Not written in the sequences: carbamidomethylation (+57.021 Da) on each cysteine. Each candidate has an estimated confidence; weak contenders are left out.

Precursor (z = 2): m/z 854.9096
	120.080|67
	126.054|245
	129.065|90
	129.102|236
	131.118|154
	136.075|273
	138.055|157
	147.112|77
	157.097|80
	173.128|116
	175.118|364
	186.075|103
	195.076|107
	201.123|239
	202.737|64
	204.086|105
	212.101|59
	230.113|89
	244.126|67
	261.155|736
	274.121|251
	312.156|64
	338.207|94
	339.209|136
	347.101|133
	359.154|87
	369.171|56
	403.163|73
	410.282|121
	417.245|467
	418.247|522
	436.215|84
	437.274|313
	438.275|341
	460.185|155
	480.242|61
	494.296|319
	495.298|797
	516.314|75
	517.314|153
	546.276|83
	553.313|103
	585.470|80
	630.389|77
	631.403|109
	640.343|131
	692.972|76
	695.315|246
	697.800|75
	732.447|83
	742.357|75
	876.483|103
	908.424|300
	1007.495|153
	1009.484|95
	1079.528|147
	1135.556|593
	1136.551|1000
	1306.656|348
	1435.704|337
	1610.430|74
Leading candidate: LCEGIGAVNVCVSSSR with an M+1 precursor
Conf.: 0.90
PTMs: only the fixed ones | Calculated monoisotopic mass: 1706.8080 Da | Explained intensity: 27% | Protein: Keratin, type II cuticular Hb1 (KRT81, Q14533) | Protein positions: 417-432 | Organism: Homo sapiens | Precursor neutral mass: 1707.805 Da (M+1 peak)
Assignments: y1 = 175.118 | b2 = 274.121 | b3 = 403.163 | y4 = 436.215 | b4 = 460.185 | y6 = 695.315 | y8 = 908.424 | y9 = 1007.495 | y11 = 1135.556 | y11 isotope = 1136.551

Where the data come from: The sample comes from Homo sapiens. Conditions of this sample: material: cultured cells; medium: RPMI 1640 with 10% fetal calf serum. The peptides come from proteins digested with trypsin. Peptide fragmentation: HCD.